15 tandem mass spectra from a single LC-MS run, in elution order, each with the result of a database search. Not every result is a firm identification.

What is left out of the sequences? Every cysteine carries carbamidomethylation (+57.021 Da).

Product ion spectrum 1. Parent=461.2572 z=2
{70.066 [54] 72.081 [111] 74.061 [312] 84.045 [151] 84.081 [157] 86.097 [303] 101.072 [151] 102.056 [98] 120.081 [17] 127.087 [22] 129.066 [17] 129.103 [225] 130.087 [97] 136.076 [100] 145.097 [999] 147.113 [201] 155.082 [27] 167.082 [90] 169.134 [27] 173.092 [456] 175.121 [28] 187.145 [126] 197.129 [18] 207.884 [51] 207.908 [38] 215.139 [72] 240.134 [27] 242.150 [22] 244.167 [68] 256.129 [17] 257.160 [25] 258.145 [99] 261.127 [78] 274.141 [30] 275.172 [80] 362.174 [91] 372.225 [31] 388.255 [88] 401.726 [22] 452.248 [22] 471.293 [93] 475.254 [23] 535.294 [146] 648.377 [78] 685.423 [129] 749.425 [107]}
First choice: TATIM[Oxidation]IQK - 99%
PTMs: oxidation on M5
Formula: C39H72N10O13S
Mass error: -0.3 ppm
Share of listed intensity explained: 84%
Bonds covered: 6 of 7
Source protein: Unconventional myosin-Vb (MYO5B, Q9ULV0)
Observed mass: 920.500 Da
Interpreted peaks: 74.061 a1+, 84.045 imm(Q-NH3), 84.081 imm(K-NH3), 86.097 imm(L/I), 101.072 imm(Q), 129.103 y1-H2O+, 130.087 y1-NH3+, 145.097 a2+, 147.113 y1+, 155.082 b2-H2O+, 173.092 b2+, 187.145 internal-TI-CO, 197.129 internal-TI-H2O, 215.139 internal-TI, 242.150 internal-IQ, 256.129 b3-H2O+, 257.160 y2-H2O+, 258.145 y2-NH3+, 261.127 internal-IM[Oxidation], 274.141 b3+, 275.172 y2+, 362.174 internal-TIM[Oxidation], 388.255 y3+, 401.726 y7-H2O++, 471.293 y4-CH4SO+, 535.294 y4+, 648.377 y5+, 685.423 y6-CH4SO+, 749.425 y6+

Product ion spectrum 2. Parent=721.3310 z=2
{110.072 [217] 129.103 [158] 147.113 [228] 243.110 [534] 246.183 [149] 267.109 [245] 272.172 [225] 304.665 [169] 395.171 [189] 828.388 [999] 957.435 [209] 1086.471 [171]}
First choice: AGNLEEPSDQEPR - 90%
PTMs: none
Formula: C58H92N18O25
Mass error: -0.5 ppm
Share of listed intensity explained: 61%
Bonds covered: 5 of 12
Source protein: UBX domain-containing protein 10 (UBXN10, Q96LJ8)
Observed mass: 1440.647 Da
Interpreted peaks: 243.110 b3+, 272.172 y2+, 828.388 y7+, 957.435 y8+, 1086.471 y9+

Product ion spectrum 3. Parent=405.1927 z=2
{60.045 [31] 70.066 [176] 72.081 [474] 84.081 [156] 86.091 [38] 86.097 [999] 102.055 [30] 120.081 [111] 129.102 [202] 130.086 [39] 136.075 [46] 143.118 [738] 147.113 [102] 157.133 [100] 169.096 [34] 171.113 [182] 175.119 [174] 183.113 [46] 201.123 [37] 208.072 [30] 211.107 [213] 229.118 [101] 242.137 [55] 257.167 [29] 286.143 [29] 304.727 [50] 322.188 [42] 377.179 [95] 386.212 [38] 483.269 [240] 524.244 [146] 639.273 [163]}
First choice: GLDFSDR - 55% or none of these - 45%
Observed mass: 808.371 Da
Interpreted peaks: 60.045 imm(S), 86.097 imm(L/I), 120.081 imm(F), 143.118 a2+, 171.113 b2+, 175.119 y1+, 201.123 internal-LD-CO, 229.118 internal-LD, 286.143 b3+, 377.179 y3+, 524.244 y4+, 639.273 y5+

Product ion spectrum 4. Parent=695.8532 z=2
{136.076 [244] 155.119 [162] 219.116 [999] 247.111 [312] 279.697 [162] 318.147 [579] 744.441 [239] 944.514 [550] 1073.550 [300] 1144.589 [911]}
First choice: M[Oxidation]VAEAEATVLGQR - 90%
PTMs: oxidation on M1
Formula: C57H99N17O21S
Mass error: -0.3 ppm
Share of listed intensity explained: 87%
Bonds covered: 4 of 12
Source protein: Cingulin (CGN, Q9P2M7)
Observed mass: 1389.692 Da
Interpreted peaks: 219.116 a2+, 247.111 b2+, 318.147 b3+, 744.441 y7+, 944.514 y9+, 1073.550 y10+, 1144.589 y11+

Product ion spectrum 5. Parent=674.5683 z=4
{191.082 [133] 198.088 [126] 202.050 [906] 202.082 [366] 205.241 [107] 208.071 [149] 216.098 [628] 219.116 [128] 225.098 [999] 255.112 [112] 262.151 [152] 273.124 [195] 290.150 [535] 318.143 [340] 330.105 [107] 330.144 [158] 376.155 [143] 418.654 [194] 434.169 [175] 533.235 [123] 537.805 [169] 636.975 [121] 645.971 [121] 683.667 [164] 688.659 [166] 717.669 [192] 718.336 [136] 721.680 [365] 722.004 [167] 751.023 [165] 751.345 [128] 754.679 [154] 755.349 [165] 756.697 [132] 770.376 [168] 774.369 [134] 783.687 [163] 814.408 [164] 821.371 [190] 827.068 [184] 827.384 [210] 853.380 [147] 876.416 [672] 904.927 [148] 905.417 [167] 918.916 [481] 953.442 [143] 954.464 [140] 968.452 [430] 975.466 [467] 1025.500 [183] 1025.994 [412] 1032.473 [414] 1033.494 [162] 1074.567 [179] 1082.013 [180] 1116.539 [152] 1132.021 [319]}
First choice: no confident match
Observed mass: 2694.244 Da

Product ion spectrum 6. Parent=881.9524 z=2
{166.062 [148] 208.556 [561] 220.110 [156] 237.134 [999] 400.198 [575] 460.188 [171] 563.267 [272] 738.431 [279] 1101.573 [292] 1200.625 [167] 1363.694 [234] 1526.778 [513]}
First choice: VHYYVFTDQPAAVPR - 90%
PTMs: none
Formula: C83H119N21O22
Mass error: +3.6 ppm
Share of listed intensity explained: 76%
Bonds covered: 5 of 14
Source protein: Histo-blood group ABO system transferase (ABO, P16442)
Observed mass: 1761.890 Da
Interpreted peaks: 237.134 b2+, 400.198 b3+, 563.267 b4+, 738.431 y7+, 1101.573 y10+, 1200.625 y11+, 1363.694 y12+, 1526.778 y13+

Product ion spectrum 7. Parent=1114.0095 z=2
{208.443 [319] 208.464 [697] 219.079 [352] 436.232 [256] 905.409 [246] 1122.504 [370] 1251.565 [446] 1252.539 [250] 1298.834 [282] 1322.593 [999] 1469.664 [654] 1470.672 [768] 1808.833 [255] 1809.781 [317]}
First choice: AM[Oxidation]LSGPGQFAENETNEVNFR - 90%
PTMs: oxidation on M2
Formula: C94H143N27O34S
Mass error: +1.5 ppm
Share of listed intensity explained: 70%
Bonds covered: 7 of 19
Source protein: Elongin-C (ELOC, Q15369)
Observed mass: 2226.004 Da
Interpreted peaks: 219.079 b2+, 436.232 y3+, 905.409 b9+, 1122.504 y9+, 1251.565 y10+, 1322.593 y11+, 1469.664 y12+, 1470.672 y12+ M+1, 1808.833 y16+

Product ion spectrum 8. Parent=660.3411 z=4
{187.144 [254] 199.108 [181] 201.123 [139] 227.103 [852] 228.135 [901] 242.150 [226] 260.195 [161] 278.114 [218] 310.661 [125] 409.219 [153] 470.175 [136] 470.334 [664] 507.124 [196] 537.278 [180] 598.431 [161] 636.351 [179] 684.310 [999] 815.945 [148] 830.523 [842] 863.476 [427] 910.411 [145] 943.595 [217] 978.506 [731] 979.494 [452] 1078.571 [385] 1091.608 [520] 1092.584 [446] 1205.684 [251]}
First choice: TLHQGM[Oxidation]PEVYNFDFITMKPILK - 90%
PTMs: oxidation on M6
Formula: C122H188N28O33S2
Mass error: +0.7 ppm
Share of listed intensity explained: 38%
Bonds covered: 10 of 21
Source protein: Phospholipase B-like 1 (PLBD1, Q6P4A8)
Observed mass: 2637.335 Da
Interpreted peaks: 187.144 y3++, 260.195 y2+, 470.334 y4+, 537.278 b5+, 598.431 y5+, 684.310 b6+, 830.523 y7+, 910.411 b8+, 943.595 y8+, 1205.684 y10+

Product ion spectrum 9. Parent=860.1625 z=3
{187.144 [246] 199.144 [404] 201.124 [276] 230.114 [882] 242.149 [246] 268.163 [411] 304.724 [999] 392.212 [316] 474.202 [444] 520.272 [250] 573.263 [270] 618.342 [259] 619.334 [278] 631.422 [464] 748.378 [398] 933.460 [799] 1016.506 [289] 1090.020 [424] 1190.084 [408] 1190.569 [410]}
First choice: unassigned
Observed mass: 2577.466 Da

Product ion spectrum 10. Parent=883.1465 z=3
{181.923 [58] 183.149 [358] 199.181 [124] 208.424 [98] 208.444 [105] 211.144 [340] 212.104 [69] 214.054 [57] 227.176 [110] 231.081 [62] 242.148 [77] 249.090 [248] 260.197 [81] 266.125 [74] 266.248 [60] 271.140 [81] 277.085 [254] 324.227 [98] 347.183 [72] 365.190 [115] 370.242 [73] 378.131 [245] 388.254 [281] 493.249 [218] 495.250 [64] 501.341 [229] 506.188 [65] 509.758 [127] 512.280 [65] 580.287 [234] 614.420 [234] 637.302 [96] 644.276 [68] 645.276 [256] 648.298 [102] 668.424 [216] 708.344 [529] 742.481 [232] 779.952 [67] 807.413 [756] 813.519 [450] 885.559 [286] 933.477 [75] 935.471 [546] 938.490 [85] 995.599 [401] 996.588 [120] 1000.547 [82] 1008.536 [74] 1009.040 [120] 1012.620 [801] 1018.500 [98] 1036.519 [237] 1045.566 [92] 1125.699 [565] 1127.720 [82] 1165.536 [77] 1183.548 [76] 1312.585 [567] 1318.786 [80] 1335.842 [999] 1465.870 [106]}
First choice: NLHQSGAVQTM[Oxidation]EPLIQAAQLLQLK - 99%
PTMs: oxidation on M11
Formula: C115H195N33O36S
Mass error: +0.5 ppm
Share of listed intensity explained: 84%
Bonds covered: 18 of 23
Source protein: Unconventional myosin-Vb (MYO5B, Q9ULV0)
Observed mass: 2646.418 Da
Interpreted peaks: 183.149 internal-PL-CO, 199.181 internal-LI-CO, 211.144 internal-PL, 227.176 internal-LI, 231.081 internal-TM[Oxidation]-H2O, 242.148 internal-IQ, 249.090 internal-TM[Oxidation], 260.197 y2+, 266.125 internal-HQ, 271.140 internal-QAA, 277.085 internal-M[Oxidation]E, 324.227 internal-PLI, 347.183 b3-H2O+, 365.190 b3+, 370.242 y3-H2O+, 378.131 internal-TM[Oxidation]E, 388.254 y3+, 493.249 b4+, 501.341 y4+, 506.188 internal-QTM[Oxidation]E, 509.758 b10-H2O++, 580.287 b5+, 614.420 y5+, 637.302 b6+, 648.298 b12-NH3++, 668.424 y12++, 708.344 b7+, 742.481 y6+, 807.413 b8+, 813.519 y7+, 935.471 b9+, 995.599 y9-NH3+, 1012.620 y9+, 1018.500 b10-H2O+, 1036.519 b10+, 1125.699 y10+, 1165.536 b11-H2O+, 1183.548 b11+, 1312.585 b12+, 1318.786 y12-NH3+, 1335.842 y12+

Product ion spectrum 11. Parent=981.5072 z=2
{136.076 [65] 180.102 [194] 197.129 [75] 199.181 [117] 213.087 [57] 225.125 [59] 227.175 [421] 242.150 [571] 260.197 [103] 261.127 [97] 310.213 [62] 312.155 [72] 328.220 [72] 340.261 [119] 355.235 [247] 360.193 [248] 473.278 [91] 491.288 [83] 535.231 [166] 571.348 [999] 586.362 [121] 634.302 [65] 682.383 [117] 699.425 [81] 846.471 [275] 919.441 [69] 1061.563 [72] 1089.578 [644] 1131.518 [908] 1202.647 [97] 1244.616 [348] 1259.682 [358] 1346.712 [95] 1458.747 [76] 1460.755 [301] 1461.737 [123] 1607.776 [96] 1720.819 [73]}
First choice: IQLM[Oxidation]NSGIGWFQPDVLK - 99%
PTMs: oxidation on M4
Formula: C90H140N22O25S
Mass error: -4.2 ppm
Share of listed intensity explained: 53%
Bonds covered: 10 of 16
Source protein: BPI fold-containing family B member 1 (BPIFB1, Q8TDL5)
Observed mass: 1961.000 Da
Interpreted peaks: 213.087 internal-PD, 225.125 b2-NH3+, 242.150 b2+, 260.197 y2+, 261.127 internal-LM[Oxidation], 312.155 internal-PDV, 355.235 b3+, 571.348 y5+, 682.383 y6-NH3+, 846.471 y7+, 1089.578 y9+, 1202.647 y10+, 1259.682 y11+, 1346.712 y12+, 1460.755 y13+, 1607.776 y14+

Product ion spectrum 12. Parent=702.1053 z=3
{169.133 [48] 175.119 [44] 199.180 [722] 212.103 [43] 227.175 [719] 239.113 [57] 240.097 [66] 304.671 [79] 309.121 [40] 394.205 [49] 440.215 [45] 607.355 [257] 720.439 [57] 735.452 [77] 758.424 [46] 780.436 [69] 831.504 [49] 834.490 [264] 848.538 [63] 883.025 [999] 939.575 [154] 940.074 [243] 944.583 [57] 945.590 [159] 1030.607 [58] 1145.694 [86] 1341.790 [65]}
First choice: ILILSLDTAGKTTILYKLK - 60% or none of these - 40%
Observed mass: 2103.294 Da
Interpreted peaks: 199.180 a2+, 227.175 b2+, 883.025 y16++, 939.575 y17++, 940.074 y17++ M+1

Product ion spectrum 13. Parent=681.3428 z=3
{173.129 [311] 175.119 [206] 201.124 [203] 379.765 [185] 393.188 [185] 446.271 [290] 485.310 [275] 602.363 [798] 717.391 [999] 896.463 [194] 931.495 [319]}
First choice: ISFDLAEYTADVDGVGTLR - 90%
PTMs: none
Formula: C90H140N22O32
Mass error: +3.0 ppm
Share of listed intensity explained: 79%
Bonds covered: 6 of 18
Source protein: GDP-mannose 4,6 dehydratase (GMDS, O60547)
Observed mass: 2041.007 Da
Interpreted peaks: 173.129 a2+, 175.119 y1+, 201.124 b2+, 446.271 y4+, 602.363 y6+, 717.391 y7+, 931.495 y9+

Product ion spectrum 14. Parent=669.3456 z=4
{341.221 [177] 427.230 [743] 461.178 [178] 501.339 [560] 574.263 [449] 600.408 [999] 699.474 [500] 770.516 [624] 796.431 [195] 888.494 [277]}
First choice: NAM[Oxidation]QIVGFM[Oxidation]DHEAESVLAVVAAVLK - 90%
PTMs: oxidation on M3 and oxidation on M9
Formula: C117H192N30O37S2
Mass error: +1.0 ppm
Share of listed intensity explained: 70%
Bonds covered: 6 of 24
Source protein: Unconventional myosin-Ib (MYO1B, O43795)
Observed mass: 2673.353 Da
Interpreted peaks: 461.178 b4+, 501.339 y5+, 574.263 b5+, 600.408 y6+, 699.474 y7+, 770.516 y8+

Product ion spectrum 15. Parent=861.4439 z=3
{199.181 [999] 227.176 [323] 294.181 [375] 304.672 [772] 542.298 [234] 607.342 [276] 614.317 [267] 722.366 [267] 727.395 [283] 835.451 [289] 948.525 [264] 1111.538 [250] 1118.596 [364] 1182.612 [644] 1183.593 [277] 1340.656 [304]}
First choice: IIASDNLWESISASM[Oxidation]LLDAELFK - 90%
PTMs: oxidation on M15
Formula: C116H184N26O38S
Mass error: +4.4 ppm
Share of listed intensity explained: 73%
Bonds covered: 10 of 22
Source protein: Galactocerebrosidase (GALC, P54803)
Observed mass: 2581.310 Da
Interpreted peaks: 199.181 a2+, 227.176 b2+, 294.181 y2+, 607.342 y5+, 614.317 b6+, 722.366 y6+, 727.395 b7+, 835.451 y7+, 948.525 y8+, 1111.538 b10-H2O+, 1182.612 y10+, 1340.656 y12+

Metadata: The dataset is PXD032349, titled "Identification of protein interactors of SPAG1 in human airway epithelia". Species: Homo sapiens. Peptides were produced with trypsin as the protease. Peptides were fragmented with HCD and the spectra were recorded on Q Exactive HF.